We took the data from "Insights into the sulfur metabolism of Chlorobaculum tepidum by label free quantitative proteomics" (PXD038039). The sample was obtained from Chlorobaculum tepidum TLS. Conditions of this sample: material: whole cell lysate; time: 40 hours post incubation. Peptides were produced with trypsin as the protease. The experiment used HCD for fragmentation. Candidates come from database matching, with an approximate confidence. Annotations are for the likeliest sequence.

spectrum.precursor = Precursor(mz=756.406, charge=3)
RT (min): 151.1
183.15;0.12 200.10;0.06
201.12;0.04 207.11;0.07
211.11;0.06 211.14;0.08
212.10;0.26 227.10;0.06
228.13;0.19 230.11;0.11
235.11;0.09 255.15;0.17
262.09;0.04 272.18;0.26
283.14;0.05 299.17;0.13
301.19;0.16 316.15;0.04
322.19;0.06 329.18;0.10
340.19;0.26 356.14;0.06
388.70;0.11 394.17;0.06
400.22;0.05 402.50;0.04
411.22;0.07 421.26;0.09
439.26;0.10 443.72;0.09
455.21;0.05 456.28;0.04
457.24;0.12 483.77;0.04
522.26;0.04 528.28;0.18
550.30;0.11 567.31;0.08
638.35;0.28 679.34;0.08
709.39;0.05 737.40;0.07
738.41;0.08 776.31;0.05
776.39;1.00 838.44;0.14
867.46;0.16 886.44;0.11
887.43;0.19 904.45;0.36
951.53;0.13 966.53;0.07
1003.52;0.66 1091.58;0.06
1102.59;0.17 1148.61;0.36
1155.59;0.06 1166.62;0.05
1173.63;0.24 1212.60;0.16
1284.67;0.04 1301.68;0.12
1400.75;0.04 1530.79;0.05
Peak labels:
- y2 +FR, 322.19
- y3 +V, 421.26
- y4 +E, 550.30
- y5 +E, 679.34
- y6 +P, 776.39
- y6++, 388.70
- y7 +Q, 904.45
- y8 +V, 1003.52
- y9 +V, 1102.59
- y10 +A, 1173.63
- y11 +Q, 1301.68
- y12 +V, 1400.75
- b3 +ASA, 230.11
- b4 +V, 329.18
- b5 +Q, 457.24
- b6 +A, 528.28
- b8 +PI, 738.41
- b9 +E, 867.46
- b10 +V, 966.53
- y7-H2O, 886.44
- y7-NH3, 887.43
- y7-H2O++, 443.72
- b3-H2O, 212.10
- a4, 301.19
- int. PI-CO, 183.15
- int. QA, 200.10
- int. PI, 211.14
- int. PE, 227.10
- int. VQ, 228.13
- int. AVQ, 299.17
- int. PIE, 340.19
- int. PEE, 356.14
- int. APIE, 411.22
- int. PIEV, 439.26
- int. PEEV, 455.21
- int. PIEVQ, 567.31
- int. PIEVQA, 638.35
Interpretation: ASAVQAPIEVQAVVQPEEVFR, almost certain
Calculated monoisotopic mass: 2266.1957 Da
Matched intensity: 73%
Bonds covered: 16 of 20
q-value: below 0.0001
Protein: Magnesium chelatase, subunit I, putative (CT0063, Q8KGA5)
Protein positions: 200-220
Stretches of unproven order: A1-A3, P7-I8, F20-R21